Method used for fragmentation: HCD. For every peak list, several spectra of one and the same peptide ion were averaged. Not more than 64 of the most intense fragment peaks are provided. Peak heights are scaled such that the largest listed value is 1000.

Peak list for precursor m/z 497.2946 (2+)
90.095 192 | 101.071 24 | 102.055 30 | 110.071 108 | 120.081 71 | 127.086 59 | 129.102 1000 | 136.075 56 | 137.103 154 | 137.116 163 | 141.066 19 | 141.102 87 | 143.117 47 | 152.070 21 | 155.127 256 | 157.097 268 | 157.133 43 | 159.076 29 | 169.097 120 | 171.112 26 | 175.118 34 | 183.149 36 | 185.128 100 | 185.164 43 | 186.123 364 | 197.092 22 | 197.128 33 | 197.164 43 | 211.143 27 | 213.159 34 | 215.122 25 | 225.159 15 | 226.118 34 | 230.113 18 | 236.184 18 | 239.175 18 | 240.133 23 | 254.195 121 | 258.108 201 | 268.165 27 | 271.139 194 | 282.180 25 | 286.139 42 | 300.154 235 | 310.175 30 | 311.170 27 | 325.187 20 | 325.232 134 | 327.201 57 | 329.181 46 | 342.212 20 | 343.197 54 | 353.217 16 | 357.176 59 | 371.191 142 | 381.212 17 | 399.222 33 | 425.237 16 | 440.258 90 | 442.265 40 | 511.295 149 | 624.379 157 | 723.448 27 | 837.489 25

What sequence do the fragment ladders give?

Taking the precursor at m/z 497.2946 with its charge of 2+, we get a neutral mass of 992.575 Da.

y ions read from the C-terminal end; the starting point is water plus a proton (19.018):
y1 155.127: +136.109 = K(+8.01)
y2 254.195: +99.068 = V
y3 325.232: +71.037 = A
y4 440.258: +115.026 = D
y5 511.295: +71.037 = A
y6 624.379: +113.084 = L/I
y7 723.448: +99.069 = V
y8 837.489: +114.041 = N
The last y ion falls 156.09 short of MH+, which corresponds to a gap consistent with R, or G + V

The b series goes from the N-terminus, and its starting value is a proton (1.007):
b? 157.097: +156.090 = a gap consistent with R, or G + V
b? 271.139: +114.042 = N

That gives [gap 156.090]NVLADAVK[+8.0142]; these steps do not settle the rest. Leu and Ile weigh the same, so both are written L.

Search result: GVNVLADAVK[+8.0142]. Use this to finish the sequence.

156.090: GV, 156.090 by calculation
Total: 992.575 Da calculated, 992.575 Da from the precursor.

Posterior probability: 99%
Assigned peaks: 129.102 is a2, 137.116 is y1-18, 143.117 is internal-AV-28, 155.127 is y1, 157.097 is b2, 157.133 is internal-LA-28, 171.112 is internal-AV, 185.128 is internal-LA, 185.164 is internal-VL-28, 213.159 is internal-VL, 236.184 is y2-18, 254.195 is y2, 258.108 is internal-ADA, 271.139 is b3, 286.139 is internal-DAV, 300.154 is internal-LAD, 325.232 is y3, 327.201 is internal-NVL, 357.176 is internal-ADAV, 371.191 is internal-LADA, 399.222 is internal-VLAD, 440.258 is y4, 511.295 is y5, 624.379 is y6, 723.448 is y7, 837.489 is y8